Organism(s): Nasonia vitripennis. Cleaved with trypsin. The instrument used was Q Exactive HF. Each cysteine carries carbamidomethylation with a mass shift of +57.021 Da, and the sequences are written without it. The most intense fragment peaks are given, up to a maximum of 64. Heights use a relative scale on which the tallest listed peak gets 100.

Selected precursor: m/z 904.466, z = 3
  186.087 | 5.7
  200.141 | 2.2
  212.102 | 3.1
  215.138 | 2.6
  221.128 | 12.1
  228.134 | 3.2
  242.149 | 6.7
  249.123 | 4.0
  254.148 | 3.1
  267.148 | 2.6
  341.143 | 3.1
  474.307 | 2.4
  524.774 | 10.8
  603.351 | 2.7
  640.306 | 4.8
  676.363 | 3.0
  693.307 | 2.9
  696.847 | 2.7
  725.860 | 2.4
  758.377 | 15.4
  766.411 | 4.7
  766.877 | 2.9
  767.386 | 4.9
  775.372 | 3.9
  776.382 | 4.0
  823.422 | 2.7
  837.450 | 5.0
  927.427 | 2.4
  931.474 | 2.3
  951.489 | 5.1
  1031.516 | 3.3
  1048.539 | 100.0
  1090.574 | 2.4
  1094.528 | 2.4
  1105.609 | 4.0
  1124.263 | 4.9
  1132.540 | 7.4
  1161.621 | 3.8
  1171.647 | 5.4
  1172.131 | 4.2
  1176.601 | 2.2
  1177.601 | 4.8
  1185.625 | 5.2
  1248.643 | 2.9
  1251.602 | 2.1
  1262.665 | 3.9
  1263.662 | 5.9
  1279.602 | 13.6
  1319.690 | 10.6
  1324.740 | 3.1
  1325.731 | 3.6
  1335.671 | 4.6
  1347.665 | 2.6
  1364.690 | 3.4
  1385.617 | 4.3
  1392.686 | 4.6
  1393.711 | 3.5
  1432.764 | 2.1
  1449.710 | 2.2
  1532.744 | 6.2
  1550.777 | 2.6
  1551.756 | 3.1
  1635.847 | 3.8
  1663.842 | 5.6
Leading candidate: NASESLRPGGYFIGTIPNAYELVSR
Confidence: 99%
Next best: none
Modified residues: none
Elemental formula: C121H187N33O38
Theoretical neutral mass: 2710.3715 Da
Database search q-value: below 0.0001
Protein match: mRNA cap guanine-N(7) methyltransferase (100118581, A0A7M7G3C9)
Protein's organism: Nasonia vitripennis
Observed mass: 2710.376 Da
Order taken from the database: N1-A2, S3-R7, P8-Y11, L22-R25
Fragment annotation: 1048.539 -> y(9) | 758.377 -> b(7) | 1279.602 -> b(12) | 524.774 -> y(9)++ | 1319.690 -> y(12) | 1132.540 -> b(11) | 1532.744 -> b(15)-H2O | 1263.662 -> y(23)++ | 186.087 -> b(2) | 1663.842 -> b(16) | 951.489 -> y(8) | 837.450 -> y(7) | 767.386 -> b(15)-H2O++ M+1 | 640.306 -> b(12)++ | 766.411 -> y(6) | 1392.686 -> b(13) | 1262.665 -> y(11) | 1635.847 -> a(16) | 1161.621 -> y(10) | 1364.690 -> a(13) | 1031.516 -> y(9)-NH3 | 212.102 -> internal PN | 766.877 -> b(15)-H2O++ | 603.351 -> y(5) | 696.847 -> b(13)++ | 823.422 -> b(16)-H2O++ | 1550.777 -> b(15) | 215.138 -> internal TI | 474.307 -> y(4) | 1449.710 -> b(14) | 1251.602 -> a(12) | 1432.764 -> y(13)